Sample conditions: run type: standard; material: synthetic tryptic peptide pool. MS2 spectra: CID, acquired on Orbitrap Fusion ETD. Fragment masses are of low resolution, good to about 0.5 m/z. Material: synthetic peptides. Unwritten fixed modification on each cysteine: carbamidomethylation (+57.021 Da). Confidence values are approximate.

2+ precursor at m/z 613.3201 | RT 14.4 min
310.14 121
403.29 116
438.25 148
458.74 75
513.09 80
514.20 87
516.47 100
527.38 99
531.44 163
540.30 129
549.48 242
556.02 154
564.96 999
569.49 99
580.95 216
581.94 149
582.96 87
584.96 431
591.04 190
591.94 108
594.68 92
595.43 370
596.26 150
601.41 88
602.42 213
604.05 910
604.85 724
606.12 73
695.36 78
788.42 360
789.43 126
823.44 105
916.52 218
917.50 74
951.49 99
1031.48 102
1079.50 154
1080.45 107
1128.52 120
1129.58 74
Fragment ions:
b3	310.14
y5	403.29
b4	438.25
y9 2+	458.74
y10 2+	516.47
y6 or b11-H2O 2+	531.44
b11 2+	540.30
y11 2+	564.96
y7	602.42
precursor-H2O 2+	604.05
b5-H2O	606.12
b6	695.36
y8	788.42
y8 13C	789.43
b7	823.44
y9	916.52
y9 13C	917.50
b9	951.49
y10	1031.48
b11	1079.50
b11 13C	1080.45
y11	1128.52
y11 13C	1129.58
Interpretation: PPDKWAQGAGAK
Confidence in the match: very high
Chemical formula: C55H84N16O16
Monoisotopic mass: 1224.6251 Da
Mass error: +0.4 ppm
Share of listed intensity explained: 58%
Peptide ends: one end was not made by the enzyme
Residues whose order the peaks leave open: G8-A9, G10-A11